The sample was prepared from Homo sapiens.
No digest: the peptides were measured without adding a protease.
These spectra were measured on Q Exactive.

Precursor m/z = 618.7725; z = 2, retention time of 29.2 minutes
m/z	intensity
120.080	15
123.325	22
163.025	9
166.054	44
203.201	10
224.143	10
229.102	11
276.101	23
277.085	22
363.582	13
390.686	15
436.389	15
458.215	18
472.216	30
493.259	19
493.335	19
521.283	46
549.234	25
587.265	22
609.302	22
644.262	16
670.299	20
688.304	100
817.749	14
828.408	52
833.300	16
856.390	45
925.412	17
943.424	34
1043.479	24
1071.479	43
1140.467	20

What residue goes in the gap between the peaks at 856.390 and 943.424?
gap=87.034; residue=serine (S); residue mass=87.032

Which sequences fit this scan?
RWDETPASQM(+15.99)
Estimated probability: 0.99

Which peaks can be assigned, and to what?
688.304  b5
856.390  b7
166.054  y1
1071.479  b9
943.424  b8
472.216  b8 2+
549.234  y5
276.101  y2-H2O
277.085  y2-NH3
587.265  b4
670.299  b5-H2O
458.215  b3
925.412  b8-H2O

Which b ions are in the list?
b3, b4, b5, b7, b8 and b9.

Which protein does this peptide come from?
Splicing factor 3B subunit 1 (SF3B1, O75533), residues 337 to 346.

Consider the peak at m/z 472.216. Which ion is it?
The ion b8 2+ accounts for m/z 472.216: the first 8 residues (RWDETPAS), charge 2+.

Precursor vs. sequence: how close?
Error in ppm: +5.1 (calculated m/z 618.7693).